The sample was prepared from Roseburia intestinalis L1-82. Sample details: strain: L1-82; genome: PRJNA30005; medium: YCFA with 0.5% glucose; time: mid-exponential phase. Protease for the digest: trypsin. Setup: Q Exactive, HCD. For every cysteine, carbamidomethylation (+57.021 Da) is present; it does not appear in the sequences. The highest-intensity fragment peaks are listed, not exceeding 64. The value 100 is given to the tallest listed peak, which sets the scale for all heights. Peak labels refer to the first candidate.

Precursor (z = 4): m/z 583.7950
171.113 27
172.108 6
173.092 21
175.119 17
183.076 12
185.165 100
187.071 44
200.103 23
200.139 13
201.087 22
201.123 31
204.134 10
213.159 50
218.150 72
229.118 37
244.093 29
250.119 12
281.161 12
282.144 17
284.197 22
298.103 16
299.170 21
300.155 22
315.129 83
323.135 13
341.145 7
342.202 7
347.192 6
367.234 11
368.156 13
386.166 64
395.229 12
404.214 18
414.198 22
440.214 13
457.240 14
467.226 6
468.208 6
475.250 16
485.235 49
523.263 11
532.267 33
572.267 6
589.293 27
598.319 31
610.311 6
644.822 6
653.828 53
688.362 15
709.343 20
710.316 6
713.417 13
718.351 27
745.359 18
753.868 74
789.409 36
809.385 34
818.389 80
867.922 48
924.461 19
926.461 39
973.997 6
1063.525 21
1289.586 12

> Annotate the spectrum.
int VI-CO at 185.165; b3 at 315.129; y16++ at 818.389; y15++ at 753.868; y2 at 218.150; b4 at 386.166; y13++ at 653.828; int VI at 213.159; b5 at 485.235; y17++ at 867.922; b2 at 187.071; y9 at 926.461; int VE at 229.118; y8 at 789.409; y16-H2O++ at 809.385; y10++ at 532.267; b6 at 598.319; y2-NH3 at 201.123; int DQ at 244.093; y14++ at 718.351; int AV at 171.113; y6 at 589.293; int QA at 200.103; int DQAV at 414.198; int VEA at 300.155; int AVI at 284.197; int EA at 201.087; int EA-CO at 173.092; int QAV at 299.170; y10 at 1063.525; y14-H2O++ at 709.343; y18++ at 924.461; y15-NH3++ at 745.359; y4 at 404.214; int VEA-H2O at 282.144; y5 at 475.250; b3-NH3 at 298.103; y7 at 688.362; y5-H2O at 457.240; y2-H2O at 200.139; b4-H2O at 368.156; int EA-H2O at 183.076; y10-H2O++ at 523.263; int IVE at 342.202; y6-NH3 at 572.267; b5-NH3 at 468.208; y13-H2O++ at 644.822; int QA-CO at 172.108; b5-H2O at 467.226; y12++ at 610.311; y3 at 347.192; y19++ at 973.997

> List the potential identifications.
* ADQAVIVEAESGVHHTVNAGEAK: confident, 99%

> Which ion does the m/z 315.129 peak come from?
Identity of m/z 315.129: b3 - the first 3 residues (ADQ), charge 1+.

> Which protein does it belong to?
1,5-anhydro-D-fructose reductase (afr, C7GCI5), residues 280 to 302.

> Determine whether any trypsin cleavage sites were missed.
No, none.

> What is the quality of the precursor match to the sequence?
+2.3 ppm, based on a calculated m/z of 583.7937.